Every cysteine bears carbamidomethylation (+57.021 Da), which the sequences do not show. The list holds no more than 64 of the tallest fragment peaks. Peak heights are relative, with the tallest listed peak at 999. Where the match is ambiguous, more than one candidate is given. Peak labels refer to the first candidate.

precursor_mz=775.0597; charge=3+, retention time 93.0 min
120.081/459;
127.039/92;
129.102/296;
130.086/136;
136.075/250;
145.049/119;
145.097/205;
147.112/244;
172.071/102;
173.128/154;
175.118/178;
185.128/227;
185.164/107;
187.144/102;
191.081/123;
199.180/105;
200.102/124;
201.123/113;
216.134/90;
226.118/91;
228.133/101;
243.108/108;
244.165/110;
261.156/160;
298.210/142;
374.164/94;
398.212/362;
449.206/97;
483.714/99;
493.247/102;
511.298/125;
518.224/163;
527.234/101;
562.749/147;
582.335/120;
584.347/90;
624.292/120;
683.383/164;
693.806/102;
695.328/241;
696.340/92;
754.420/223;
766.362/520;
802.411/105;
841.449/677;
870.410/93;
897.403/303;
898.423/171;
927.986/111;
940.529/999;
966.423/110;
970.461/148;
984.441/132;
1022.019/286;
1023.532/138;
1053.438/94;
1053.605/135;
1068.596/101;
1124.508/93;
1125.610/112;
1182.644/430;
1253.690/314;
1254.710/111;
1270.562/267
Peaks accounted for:
ion	m/z
y1 +K	147.112
y2 +N	261.156
y3 +H	398.212
y4 +I	511.298
y5 +A	582.335
y6 +T	683.383
y7 +A	754.420
y8 +S	841.449
y9 +V	940.529
y10 +I	1053.605
b2 +(carb)-AL	228.133
b4 +QH	493.247
b5 +M	624.292
b6 +A	695.328
b7 +A	766.362
b8 +M	897.403
b8^2	449.206
b9 +S	984.441
b12 +SAQ	1270.562
y1-H2O	129.102
y1-NH3	130.086
b9-H2O	966.423
b9-H2O^2	483.714
b10-H2O^2	527.234
b11-H2O	1124.508
b11-H2O^2	562.749
b18-NH3^2	898.423
int(AI)	185.128
int(AQ)	200.102
int(SSAQ)	374.164
Shortlist:
* (carb)-ALQHMAAMSSAQIVSATAIHNK (high)
Mods: carbamylation on the N-terminus
Formula: C97H163N31O31S2
Calculated mass: 2322.1573 Da
Error: +0.0 ppm
Share of listed intensity explained: 57%
From protein: Transcriptional enhancer factor TEF-1 (TEAD1, P28347)
Protein's organism: Homo sapiens
Precursor neutral mass: 2322.157 Da
Residues whose order the peaks leave open: A1-L2, Q3-H4, S10-Q12

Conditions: The sample was sourced from Homo sapiens. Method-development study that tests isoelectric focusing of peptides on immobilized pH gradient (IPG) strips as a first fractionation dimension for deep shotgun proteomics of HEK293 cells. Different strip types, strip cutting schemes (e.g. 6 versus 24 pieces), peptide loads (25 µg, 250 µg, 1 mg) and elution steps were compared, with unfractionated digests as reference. The sample: run type: fraction series; strain: HEK293; material: cells; dose: 1 mg peptide; fraction: 06. The digestion used trypsin. MS2 fragmentation method: HCD.